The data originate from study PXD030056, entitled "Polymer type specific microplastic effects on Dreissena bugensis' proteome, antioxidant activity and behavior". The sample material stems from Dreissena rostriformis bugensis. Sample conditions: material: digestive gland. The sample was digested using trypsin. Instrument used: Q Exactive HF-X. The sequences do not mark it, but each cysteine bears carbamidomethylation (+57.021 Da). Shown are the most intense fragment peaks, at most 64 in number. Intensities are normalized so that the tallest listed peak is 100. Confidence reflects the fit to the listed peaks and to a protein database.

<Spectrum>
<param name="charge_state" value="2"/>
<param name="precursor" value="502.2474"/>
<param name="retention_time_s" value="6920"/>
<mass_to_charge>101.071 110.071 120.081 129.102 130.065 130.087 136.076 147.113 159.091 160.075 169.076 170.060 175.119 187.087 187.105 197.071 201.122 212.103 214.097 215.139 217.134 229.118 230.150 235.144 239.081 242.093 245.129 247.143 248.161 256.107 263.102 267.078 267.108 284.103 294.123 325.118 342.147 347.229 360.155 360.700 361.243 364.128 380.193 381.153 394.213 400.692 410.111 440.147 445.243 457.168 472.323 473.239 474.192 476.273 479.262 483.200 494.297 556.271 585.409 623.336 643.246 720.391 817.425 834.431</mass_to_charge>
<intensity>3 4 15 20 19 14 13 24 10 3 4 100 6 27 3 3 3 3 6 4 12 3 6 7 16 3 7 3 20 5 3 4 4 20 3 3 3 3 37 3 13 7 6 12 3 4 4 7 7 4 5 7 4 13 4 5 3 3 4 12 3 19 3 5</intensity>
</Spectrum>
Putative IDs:
1) WN[Ammonia-loss]PFDLTK: likely
Precursor neutral mass: 1002.480 Da
Assignments:
120.08  imm F
129.10  y1-H2O
130.09  y1-NH3
147.11  y1
159.09  imm W
230.15  y2-H2O
248.16  y2
256.11  a2
267.08  b2-NH3
284.10  b2
342.15  int(N[Ammonia-loss]PF)
360.16  int(PFD)
360.70  y6²⁺
361.24  y3
364.13  b3-NH3
381.15  b3
400.69  y7-NH3²⁺
457.17  int(N[Ammonia-loss]PFD)
473.24  int(PFDL)
476.27  y4
623.34  y5
643.25  b5
720.39  y6